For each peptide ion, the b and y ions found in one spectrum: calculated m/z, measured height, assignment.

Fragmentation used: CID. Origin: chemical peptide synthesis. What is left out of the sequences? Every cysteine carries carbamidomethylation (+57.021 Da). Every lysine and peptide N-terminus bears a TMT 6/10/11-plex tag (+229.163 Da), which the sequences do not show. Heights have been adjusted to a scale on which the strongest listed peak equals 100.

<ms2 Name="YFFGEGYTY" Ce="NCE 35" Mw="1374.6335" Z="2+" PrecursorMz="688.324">
<mass>283.129 393.234 446.192 503.214 540.302 632.256 744.392 836.346 873.434 930.456 1093.519 1194.567</mass>
<I>52 4 8 8 24 20 4 8 24 16 100 20</I>
<annotation>"y2" "b1" "y3" "y4" "b2" "y5" "b4" "y7" "b5" "b6" "b7" "b8"</annotation>
</ms2>

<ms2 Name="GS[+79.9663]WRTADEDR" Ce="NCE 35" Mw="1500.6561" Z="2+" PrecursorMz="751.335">
<mass>287.192 290.146 303.130 419.188 431.704 454.190 534.215 542.245 605.253 606.766 664.279 706.300 796.370 862.401 897.418 968.455 1048.481 1083.482 1212.525 1215.479 1327.552</mass>
<I>3 24 2 100 1 7 7 7 6 8 7 17 8 2 1 3 15 68 17 4 48</I>
<annotation>"b1" "y2" "y5^2+" "y3" "y7^2+" "b2" "y4" "b7^2+" "y5" "b8^2+" "b9^2+" "y6" "b4" "y7" "b5" "b6" "y8" "b7" "b8" "y9" "b9"</annotation>
</ms2>

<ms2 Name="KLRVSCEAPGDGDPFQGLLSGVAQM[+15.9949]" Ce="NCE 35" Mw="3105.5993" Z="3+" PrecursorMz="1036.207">
<mass>365.149 464.217 521.239 521.860 587.428 601.876 608.271 666.397 700.512 701.916 721.355 750.442 778.953 834.439 836.466 856.613 864.977 891.460 922.490 955.682 971.017 1019.519 1044.551 1108.580 1137.091 1193.633 1250.175 1263.640 1293.691 1322.202 1331.787 1371.736 1378.667 1402.824 1407.255 1435.689 1471.284 1671.925 1704.790 1775.827 1843.974</mass>
<I>6 2 4 1 2 1 8 31 1 51 7 2 4 5 79 6 6 6 100 2 6 5 7 23 8 53 73 26 27 18 3 85 2 4 48 14 18 10 9 1 8</I>
<annotation>"y3" "y4" "y5" "b5^2+" "b1" "b6^2+" "y6" "b7^2+" "b2" "b8^2+" "y7" "b9^2+" "b10^2+" "y8" "b11^2+" "b3" "b12^2+" "y9" "b13^2+" "b4" "b14^2+" "y10" "b15^2+" "b16^2+" "b17^2+" "b18^2+" "b19^2+" "y12" "b20^2+" "b21^2+" "b7" "b22^2+" "y13" "b8" "b23^2+" "y14" "b24^2+" "b11" "y17" "y18" "b13"</annotation>
</ms2>

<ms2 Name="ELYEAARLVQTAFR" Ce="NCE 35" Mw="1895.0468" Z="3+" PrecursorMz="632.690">
<mass>322.187 359.213 393.224 472.297 494.272 495.796 531.793 566.833 588.335 622.331 635.360 637.869 701.898 712.886 721.399 752.422 764.403 769.428 787.941 834.483 835.440 861.475 906.477</mass>
<I>2 8 3 10 8 3 24 100 8 12 5 6 14 8 15 23 42 23 30 25 19 23 5</I>
<annotation>"y2" "b1" "y3" "b2" "y4" "y8^2+" "b7^2+" "y10^2+" "b8^2+" "y5" "b3" "b9^2+" "b10^2+" "y12^2+" "y6" "b11^2+" "b4" "y13^2+" "b12^2+" "y7" "b5" "b13^2+" "b6"</annotation>
</ms2>

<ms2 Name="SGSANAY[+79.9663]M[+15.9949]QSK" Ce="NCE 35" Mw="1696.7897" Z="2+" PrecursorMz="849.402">
<mass>317.202 374.224 376.276 461.256 463.308 491.219 532.293 583.759 591.366 619.278 646.336 662.794 691.305 717.373 738.402 960.403 981.431 1052.469 1107.438 1166.511 1235.496 1237.549 1322.529 1324.581 1381.602</mass>
<I>25 21 75 50 60 3 57 3 19 21 100 11 8 43 43 35 27 48 15 40 15 31 15 23 16</I>
<annotation>"b1" "b2" "y1" "b3" "y2" "y5^2+" "b4" "y7^2+" "y3" "y8^2+" "b5" "y9^2+" "y10^2+" "b6" "y4" "b7" "y5" "y6" "b8" "y7" "b9" "y8" "b10" "y9" "y10"</annotation>
</ms2>

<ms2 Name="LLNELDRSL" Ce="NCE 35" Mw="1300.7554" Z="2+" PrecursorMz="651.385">
<mass>219.134 245.635 343.254 375.235 456.338 490.262 542.322 570.381 585.838 603.346 699.424 732.389 812.508 846.432 927.535 959.516</mass>
<I>2 4 26 66 19 6 48 17 33 32 54 6 26 23 100 37</I>
<annotation>"y2" "y4^2+" "b1" "y3" "b2" "y4" "b7^2+" "b3" "b8^2+" "y5" "b4" "y6" "b5" "y7" "b6" "y8"</annotation>
</ms2>

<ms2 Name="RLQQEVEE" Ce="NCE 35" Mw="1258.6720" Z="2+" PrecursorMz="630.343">
<mass>277.103 376.171 378.240 386.271 442.761 492.295 499.355 505.214 556.817 755.473 761.331 884.515 983.584 1112.626</mass>
<I>1 7 5 4 50 32 4 2 100 3 1 10 9 3</I>
<annotation>"y2" "y3" "b4^2+" "b1" "b5^2+" "b6^2+" "b2" "y4" "b7^2+" "b4" "y6" "b5" "b6" "b7"</annotation>
</ms2>

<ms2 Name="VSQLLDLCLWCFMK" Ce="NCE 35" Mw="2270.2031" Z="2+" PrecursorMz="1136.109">
<mass>329.239 376.276 416.271 507.316 544.329 654.385 657.413 770.497 807.906 814.415 864.448 885.524 928.477 971.993 998.608 1000.495 1113.579 1158.639 1271.723 1273.609 1386.693 1457.802 1501.720 1614.804 1617.833 1727.888 1764.901 1855.947 1895.942 1942.979</mass>
<I>5 17 6 10 25 14 28 25 1 33 2 100 3 6 27 43 27 18 21 35 69 15 41 23 7 8 4 4 8 14</I>
<annotation>"b1" "y1" "b2" "y2" "b3" "y3" "b4" "b5" "y10^2+" "y4" "y11^2+" "b6" "y12^2+" "y13^2+" "b7" "y5" "y6" "b8" "b9" "y7" "y8" "b10" "y9" "y10" "b11" "y11" "b12" "y12" "b13" "y13"</annotation>
</ms2>

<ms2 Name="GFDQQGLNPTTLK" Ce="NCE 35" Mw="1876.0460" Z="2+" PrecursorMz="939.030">
<mass>287.192 376.276 434.260 489.360 549.287 590.407 677.346 691.455 722.404 788.508 795.938 805.404 862.426 902.551 975.510 1015.635 1072.656 1089.553 1186.605 1200.715 1287.653 1328.774 1388.701 1443.800 1501.785 1590.869</mass>
<I>3 28 7 11 100 17 12 4 1 76 1 22 24 39 31 10 31 76 3 10 6 43 6 6 8 1</I>
<annotation>"b1" "y1" "b2" "y2" "b3" "y3" "b4" "y4" "y11^2+" "y5" "y12^2+" "b5" "b6" "y6" "b7" "y7" "y8" "b8" "b9" "y9" "b10" "y10" "b11" "y11" "b12" "y12"</annotation>
</ms2>

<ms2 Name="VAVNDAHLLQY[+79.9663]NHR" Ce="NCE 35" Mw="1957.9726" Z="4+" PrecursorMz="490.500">
<mass>175.119 213.614 312.178 329.239 335.129 341.831 387.517 399.158 400.276 411.196 426.221 449.538 455.700 468.759 499.344 512.242 520.575 525.301 580.772 581.843 595.628 613.387 616.290 645.872 669.250 673.804 728.414 730.825 767.387 780.359 797.309 799.451 815.878 824.408 892.938 910.393 1023.477</mass>
<I>7 3 10 9 6 1 42 16 59 100 14 9 23 32 22 41 2 21 53 19 9 9 20 10 15 24 47 37 5 6 5 21 3 3 2 6 3</I>
<annotation>"y1" "y3^2+" "y2" "b1" "y4^2+" "y7^3+" "y8^3+" "y5^2+" "b2" "y9^3+" "y3" "y10^3+" "y6^2+" "b7^2+" "b3" "y7^2+" "y12^3+" "b8^2+" "y8^2+" "b9^2+" "b13^3+" "b4" "y9^2+" "b10^2+" "y4" "y10^2+" "b5" "y11^2+" "b11^2+" "y12^2+" "y5" "b6" "y13^2+" "b12^2+" "b13^2+" "y6" "y7"</annotation>
</ms2>

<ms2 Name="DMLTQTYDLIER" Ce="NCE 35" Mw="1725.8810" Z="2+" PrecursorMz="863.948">
<mass>304.162 345.197 417.246 476.238 530.330 589.322 645.357 690.369 691.853 808.420 818.428 909.468 919.476 1037.526 1082.539 1138.574 1197.566 1251.658 1310.650 1382.698 1423.734 1552.777</mass>
<I>2 29 3 27 100 30 7 18 3 9 21 13 12 11 6 38 100 19 16 26 10 18</I>
<annotation>"y2" "b1" "y3" "b2" "y4" "b3" "y5" "b4" "y11^2+" "y6" "b5" "y7" "b6" "y8" "b7" "y9" "b8" "y10" "b9" "y11" "b10" "b11"</annotation>
</ms2>

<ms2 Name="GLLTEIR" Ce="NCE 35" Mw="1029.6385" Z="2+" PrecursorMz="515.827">
<mass>175.119 287.192 288.203 400.276 614.407 631.377 743.450 744.461 856.534</mass>
<I>10 3 91 10 9 3 100 34 9</I>
<annotation>"y1" "b1" "y2" "b2" "b4" "y5" "b5" "y6" "b6"</annotation>
</ms2>